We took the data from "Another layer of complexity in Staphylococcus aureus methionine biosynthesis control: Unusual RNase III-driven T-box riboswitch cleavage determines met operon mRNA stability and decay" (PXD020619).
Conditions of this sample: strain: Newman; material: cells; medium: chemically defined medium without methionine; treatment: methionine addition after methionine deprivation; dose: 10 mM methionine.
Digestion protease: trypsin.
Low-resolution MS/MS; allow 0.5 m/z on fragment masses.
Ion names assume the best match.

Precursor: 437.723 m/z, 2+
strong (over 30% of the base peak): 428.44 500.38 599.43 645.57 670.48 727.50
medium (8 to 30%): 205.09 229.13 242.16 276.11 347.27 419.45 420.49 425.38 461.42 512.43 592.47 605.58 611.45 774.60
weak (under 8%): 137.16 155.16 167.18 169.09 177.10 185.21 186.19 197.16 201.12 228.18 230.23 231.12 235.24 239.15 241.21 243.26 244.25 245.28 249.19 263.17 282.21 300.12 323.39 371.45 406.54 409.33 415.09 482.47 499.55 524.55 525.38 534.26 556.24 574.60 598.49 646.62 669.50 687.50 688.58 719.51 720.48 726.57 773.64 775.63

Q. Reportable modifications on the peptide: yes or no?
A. Yes, namely a heavy SILAC label on K8.

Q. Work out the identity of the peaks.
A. 155.16 (y1), 242.16 (y2), 500.38 (y4), 599.43 (y5), 670.48 (y6), 727.50 (y7), 205.09 (b2), 276.11 (b3), 720.48 (b7), 177.10 (a2), 347.27 (a4), 428.44 (precursor-H2O++)

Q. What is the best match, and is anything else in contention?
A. FGAVEESK[+8.0142]
Match probability: 99%
Could also be: nothing close